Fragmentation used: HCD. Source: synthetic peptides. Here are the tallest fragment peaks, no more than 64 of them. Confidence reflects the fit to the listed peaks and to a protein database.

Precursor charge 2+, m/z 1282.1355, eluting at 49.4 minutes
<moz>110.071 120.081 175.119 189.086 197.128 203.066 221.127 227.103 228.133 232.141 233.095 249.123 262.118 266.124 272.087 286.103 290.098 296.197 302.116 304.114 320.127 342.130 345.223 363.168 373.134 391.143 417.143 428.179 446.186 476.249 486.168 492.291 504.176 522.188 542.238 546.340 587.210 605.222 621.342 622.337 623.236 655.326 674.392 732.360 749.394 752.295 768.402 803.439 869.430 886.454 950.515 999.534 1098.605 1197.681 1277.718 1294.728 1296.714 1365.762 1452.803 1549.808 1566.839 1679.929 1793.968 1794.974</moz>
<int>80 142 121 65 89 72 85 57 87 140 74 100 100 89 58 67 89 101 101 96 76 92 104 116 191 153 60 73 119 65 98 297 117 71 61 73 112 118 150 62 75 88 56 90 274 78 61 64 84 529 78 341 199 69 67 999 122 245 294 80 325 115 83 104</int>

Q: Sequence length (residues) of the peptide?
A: Residues: 23.

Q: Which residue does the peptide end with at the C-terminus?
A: Arginine, symbol R.

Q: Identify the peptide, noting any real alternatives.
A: TSDSMTFNLNSAPVVLHQEFLGR [secure]

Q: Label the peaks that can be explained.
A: 110.071 [imm. H] | 120.081 [imm. F] | 175.119 [y1] | 189.086 [b2] | 197.128 [internal PV] | 203.066 [internal SD] | 221.127 [internal TF-28] | 228.133 [internal NL] | 232.141 [y2] | 233.095 [internal MT] | 249.123 [internal TF] | 262.118 [internal FN] | 266.124 [internal HQ] | 272.087 [internal SDS-18] | 286.103 [b3-18] | 290.098 [internal SDS] | 296.197 [internal PVV] | 302.116 [internal SMT-18] | 304.114 [b3] | 320.127 [internal SMT] | 345.223 [y3] | 363.168 [internal TFN] | 373.134 [b4-18] | 391.143 [b4] | 476.249 [internal TFNL] | 492.291 [y4] | 504.176 [b5-18] | 522.188 [b5] | 542.238 [internal HQEF] | 546.340 [internal PVVLH] | 605.222 [b6-18] | 621.342 [y5] | 623.236 [b6] | 732.360 [y6-17] | 749.394 [y6] | 752.295 [b7-18] | 869.430 [y7-17] | 886.454 [y7] | 999.534 [y8] | 1098.605 [y9] | 1197.681 [y10] | 1294.728 [y11] | 1365.762 [y12] | 1452.803 [y13] | 1549.808 [y14-17] | 1566.839 [y14] | 1679.929 [y15] | 1793.968 [y16] | 1794.974 [y16+i]

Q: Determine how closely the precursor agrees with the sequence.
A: Calc. m/z 1282.1341, error +1.1 ppm.

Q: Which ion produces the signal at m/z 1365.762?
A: That's y12 at m/z 1365.762, in other words the last 12 residues (APVVLHQEFLGR), charge 1+.

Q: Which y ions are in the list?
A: y1, y2, y3, y4, y5, y6, y7, y8, y9, y10, y11, y12, y13, y14, y15 and y16.